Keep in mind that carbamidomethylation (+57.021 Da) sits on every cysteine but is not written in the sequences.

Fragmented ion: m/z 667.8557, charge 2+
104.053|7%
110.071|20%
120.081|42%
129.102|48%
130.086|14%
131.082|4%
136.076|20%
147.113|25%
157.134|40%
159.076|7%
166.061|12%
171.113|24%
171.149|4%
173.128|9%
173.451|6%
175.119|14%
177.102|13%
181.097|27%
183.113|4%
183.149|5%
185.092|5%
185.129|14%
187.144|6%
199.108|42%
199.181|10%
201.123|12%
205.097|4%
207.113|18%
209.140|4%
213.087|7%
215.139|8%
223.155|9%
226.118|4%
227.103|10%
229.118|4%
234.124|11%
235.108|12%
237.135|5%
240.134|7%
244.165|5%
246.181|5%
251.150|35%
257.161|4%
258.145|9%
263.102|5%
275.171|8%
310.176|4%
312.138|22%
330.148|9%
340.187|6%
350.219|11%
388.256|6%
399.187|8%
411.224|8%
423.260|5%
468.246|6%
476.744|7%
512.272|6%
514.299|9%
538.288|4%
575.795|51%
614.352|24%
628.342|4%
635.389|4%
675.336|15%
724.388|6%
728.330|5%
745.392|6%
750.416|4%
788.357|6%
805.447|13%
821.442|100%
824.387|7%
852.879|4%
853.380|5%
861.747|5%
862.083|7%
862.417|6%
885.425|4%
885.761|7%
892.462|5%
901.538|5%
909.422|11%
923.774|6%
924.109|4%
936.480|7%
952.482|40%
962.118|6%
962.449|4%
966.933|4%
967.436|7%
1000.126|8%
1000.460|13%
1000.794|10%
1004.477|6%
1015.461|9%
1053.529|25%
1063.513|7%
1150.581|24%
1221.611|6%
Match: AIPTM[+15.9949]PSVDLFK (very likely, 85%); something unlisted (long shot, 15%)
Formula: C61H99N13O18S
Precursor mass error: +1.3 ppm
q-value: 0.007
Residues the ladder does not order: A1-I2, P6-F11
Assigned peaks: y_1 +K = 147.113 | y_7 = 805.447 | y_8 +M[+15.9949] = 952.482 | y_8++ = 476.744 | y_9 +T = 1053.529 | y_10 +P = 1150.581 | y_10++ = 575.795 | b_2 +AI = 185.129 | y_1-H2O = 129.102 | y_1-NH3 = 130.086 | a_2 = 157.134 | PSVD internal = 399.187 | PSVDL internal = 512.272 | Imm-M = 104.053 | Imm-F = 120.081

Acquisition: Species in the dataset: Sulfurospirillum multivorans and Sulfurospirillum cavolei NBRC 109482. The sample: material: cells; extract: crude extract, short SDS gel cleanup. The protein sample was treated with trypsin for digestion. The mass spectrometer used was Orbitrap Fusion, with HCD as the fragmentation method.